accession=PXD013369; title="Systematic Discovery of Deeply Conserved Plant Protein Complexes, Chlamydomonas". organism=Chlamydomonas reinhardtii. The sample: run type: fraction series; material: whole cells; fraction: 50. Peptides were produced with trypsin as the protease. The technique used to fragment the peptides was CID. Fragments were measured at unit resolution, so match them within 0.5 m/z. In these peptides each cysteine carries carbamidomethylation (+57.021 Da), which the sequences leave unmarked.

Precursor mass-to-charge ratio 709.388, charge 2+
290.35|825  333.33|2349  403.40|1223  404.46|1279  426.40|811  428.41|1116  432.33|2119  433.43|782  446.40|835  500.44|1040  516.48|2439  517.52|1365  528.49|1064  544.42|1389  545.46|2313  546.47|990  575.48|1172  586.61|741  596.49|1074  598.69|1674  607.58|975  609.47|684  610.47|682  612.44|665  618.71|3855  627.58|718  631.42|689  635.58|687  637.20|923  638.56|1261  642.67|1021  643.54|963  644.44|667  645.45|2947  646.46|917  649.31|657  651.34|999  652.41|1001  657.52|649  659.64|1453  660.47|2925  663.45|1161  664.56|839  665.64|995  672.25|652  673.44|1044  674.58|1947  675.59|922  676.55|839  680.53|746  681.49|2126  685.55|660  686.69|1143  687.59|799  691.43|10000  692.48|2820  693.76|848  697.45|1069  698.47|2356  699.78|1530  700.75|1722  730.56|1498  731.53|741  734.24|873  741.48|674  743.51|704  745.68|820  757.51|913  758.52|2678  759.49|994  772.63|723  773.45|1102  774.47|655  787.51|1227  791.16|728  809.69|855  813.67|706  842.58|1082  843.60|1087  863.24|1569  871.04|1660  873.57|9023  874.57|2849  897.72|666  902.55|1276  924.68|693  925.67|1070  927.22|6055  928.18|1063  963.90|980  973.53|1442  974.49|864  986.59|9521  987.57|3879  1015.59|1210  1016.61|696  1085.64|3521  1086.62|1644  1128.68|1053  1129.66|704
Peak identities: 290.35: y2, 333.33: b3, 403.40: y3, 432.33: b4, 433.43: b4 iso1, 516.48: y4, 545.46: b5, 546.47: b5 iso1, 607.58: y10^2, 645.45: y5, 646.46: y5 iso1, 660.47: b6, 700.75: prec-H2O^2, 741.48: y6-NH3, 758.52: y6, 759.49: y6 iso1, 773.45: b7, 774.47: b7 iso1, 873.57: y7, 874.57: y7 iso1, 902.55: b8, 986.59: y8, 987.57: y8 iso1, 1015.59: b9, 1016.61: b9 iso1, 1085.64: y9, 1086.62: y9 iso1, 1128.68: b10, 1129.66: b10 iso1
Proposed peptide: FGQVIDLELLDR (high, 99%)
Chemical formula: C64H104N16O20
Theoretical neutral mass: 1416.7613 Da
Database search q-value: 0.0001
Stretches of unproven order: F1-G2, D11-R12